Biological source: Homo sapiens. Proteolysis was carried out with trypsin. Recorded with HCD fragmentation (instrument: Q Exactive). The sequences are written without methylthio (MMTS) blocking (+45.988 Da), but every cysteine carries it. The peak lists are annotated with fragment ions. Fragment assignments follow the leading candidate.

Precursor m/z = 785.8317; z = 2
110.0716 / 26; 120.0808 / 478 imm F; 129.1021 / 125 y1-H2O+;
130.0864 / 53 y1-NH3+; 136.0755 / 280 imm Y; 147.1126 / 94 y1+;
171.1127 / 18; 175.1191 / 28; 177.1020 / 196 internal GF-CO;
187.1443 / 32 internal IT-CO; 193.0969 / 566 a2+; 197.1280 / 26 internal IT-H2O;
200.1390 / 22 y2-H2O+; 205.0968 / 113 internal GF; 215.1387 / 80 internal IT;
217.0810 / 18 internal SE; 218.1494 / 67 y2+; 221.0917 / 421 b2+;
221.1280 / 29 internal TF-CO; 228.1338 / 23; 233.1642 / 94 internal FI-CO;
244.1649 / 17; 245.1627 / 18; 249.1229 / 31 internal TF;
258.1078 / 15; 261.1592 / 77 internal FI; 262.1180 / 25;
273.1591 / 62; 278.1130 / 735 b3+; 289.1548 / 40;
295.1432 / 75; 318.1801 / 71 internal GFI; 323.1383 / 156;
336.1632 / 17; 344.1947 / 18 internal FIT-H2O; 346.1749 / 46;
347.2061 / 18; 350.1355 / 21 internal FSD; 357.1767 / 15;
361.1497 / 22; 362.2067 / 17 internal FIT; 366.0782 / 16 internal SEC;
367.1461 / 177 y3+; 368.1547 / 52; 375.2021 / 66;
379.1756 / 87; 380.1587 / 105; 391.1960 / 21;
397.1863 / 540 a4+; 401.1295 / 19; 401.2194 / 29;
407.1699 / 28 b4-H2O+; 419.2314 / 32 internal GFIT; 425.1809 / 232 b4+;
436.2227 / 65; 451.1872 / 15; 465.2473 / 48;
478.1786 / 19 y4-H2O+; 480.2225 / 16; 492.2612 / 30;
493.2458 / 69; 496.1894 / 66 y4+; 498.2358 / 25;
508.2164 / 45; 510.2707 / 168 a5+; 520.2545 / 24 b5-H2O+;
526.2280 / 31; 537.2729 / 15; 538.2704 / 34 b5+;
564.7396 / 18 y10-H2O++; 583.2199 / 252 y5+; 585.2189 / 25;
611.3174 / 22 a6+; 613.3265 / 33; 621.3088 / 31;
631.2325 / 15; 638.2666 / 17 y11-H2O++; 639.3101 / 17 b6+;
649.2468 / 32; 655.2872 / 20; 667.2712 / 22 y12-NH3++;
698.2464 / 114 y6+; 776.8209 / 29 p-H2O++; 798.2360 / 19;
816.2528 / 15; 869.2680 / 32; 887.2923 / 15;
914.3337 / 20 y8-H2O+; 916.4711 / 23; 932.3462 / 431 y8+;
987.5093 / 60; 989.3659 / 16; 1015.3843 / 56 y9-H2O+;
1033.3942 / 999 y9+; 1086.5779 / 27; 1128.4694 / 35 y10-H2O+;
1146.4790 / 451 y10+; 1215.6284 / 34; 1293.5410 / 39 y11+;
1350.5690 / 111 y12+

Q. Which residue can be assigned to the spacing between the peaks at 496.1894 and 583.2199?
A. A difference of 87.0305 is observed; it matches serine (S), residue mass 87.0320.

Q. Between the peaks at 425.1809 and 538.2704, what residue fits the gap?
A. The residue mass of leucine or isoleucine (L/I) is 113.0841, which matches the gap of 113.0895.

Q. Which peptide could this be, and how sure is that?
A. GYGFITFSDSECAK 0.99